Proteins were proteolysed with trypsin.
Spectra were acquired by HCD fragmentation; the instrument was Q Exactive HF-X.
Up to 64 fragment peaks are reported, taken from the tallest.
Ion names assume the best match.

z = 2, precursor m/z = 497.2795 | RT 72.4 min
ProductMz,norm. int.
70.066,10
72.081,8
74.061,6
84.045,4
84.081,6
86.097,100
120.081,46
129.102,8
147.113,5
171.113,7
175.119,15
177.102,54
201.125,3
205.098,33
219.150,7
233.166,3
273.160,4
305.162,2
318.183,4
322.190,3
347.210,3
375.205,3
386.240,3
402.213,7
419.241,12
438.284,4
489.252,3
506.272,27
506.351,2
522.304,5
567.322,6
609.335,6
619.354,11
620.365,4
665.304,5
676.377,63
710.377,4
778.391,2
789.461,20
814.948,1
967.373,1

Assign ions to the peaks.
175.119 -> y1, 322.190 -> y2, 419.241 -> y3, 506.272 -> y4, 619.354 -> y5, 676.377 -> y6, 789.461 -> y7, 205.098 -> b2, 318.183 -> b3, 375.205 -> b4, 305.162 -> y2-NH3, 402.213 -> y3-NH3, 489.252 -> y4-NH3, 177.102 -> a2, 347.210 -> a4, 171.113 -> internal LG, 201.125 -> internal LS, 70.066 -> P immonium, 86.097 -> L/I immonium, 120.081 -> F immonium

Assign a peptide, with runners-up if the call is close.
GFLGLSPFR
Est. probability: 0.99

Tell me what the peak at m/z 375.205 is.
What appears at m/z 375.205 is b4, namely the first 4 residues (GFLG), charge 1+.

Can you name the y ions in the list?
y1, y2, y3, y4, y5, y6 and y7.

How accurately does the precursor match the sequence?
Calculated m/z 497.2795 implies an error of +0.1 ppm.

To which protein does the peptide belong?
HAUS augmin-like complex, subunit 6 (Haus6, Q6NV99), residues 381 to 389 (shared; other genes: 1).